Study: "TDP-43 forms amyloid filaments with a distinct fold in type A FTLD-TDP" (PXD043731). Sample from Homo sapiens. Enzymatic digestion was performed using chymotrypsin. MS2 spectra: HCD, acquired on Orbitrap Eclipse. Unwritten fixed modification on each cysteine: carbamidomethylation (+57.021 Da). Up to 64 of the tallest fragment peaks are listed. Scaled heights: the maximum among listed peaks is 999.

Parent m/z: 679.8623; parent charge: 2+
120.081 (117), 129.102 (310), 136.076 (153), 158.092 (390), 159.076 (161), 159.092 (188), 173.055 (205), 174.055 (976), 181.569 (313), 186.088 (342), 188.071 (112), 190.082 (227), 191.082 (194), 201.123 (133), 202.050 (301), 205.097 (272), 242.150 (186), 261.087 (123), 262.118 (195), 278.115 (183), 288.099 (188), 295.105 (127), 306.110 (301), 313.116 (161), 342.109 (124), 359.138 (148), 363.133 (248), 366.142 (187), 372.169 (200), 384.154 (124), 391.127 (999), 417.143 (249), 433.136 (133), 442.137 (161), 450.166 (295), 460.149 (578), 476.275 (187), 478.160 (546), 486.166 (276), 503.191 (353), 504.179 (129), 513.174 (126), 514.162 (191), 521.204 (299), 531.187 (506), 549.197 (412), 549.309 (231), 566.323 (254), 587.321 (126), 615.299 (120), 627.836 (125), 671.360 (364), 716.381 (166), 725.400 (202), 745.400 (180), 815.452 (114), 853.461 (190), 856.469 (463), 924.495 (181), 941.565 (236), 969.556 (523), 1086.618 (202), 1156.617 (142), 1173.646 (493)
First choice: NASGERIKIQGW [99%]
Modifications: none | Monoisotopic mass: 1357.7102 Da | Matched intensity: 27% | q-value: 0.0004 | Source protein: Asparaginyl-tRNA synthetase (NARS2, Q96I59) | Measured neutral mass: 1357.710 Da | Cleavage: one end was not made by the enzyme | Order not shown by the fragments: N1-A2, G4-K8
Identified fragments: 158.092 = a2, 159.092 = W immonium, 186.088 = b2, 205.097 = y1, 262.118 = y2, 313.116 = b4-NH3, 372.169 = y3-H2O, 476.275 = b9-H2O^2, 549.309 = b10^2, 587.321 = y10^2, 671.360 = p-NH3^2, 856.469 = b8, 969.556 = b9, 1086.618 = y9, 1156.617 = y10-NH3, 1173.646 = y10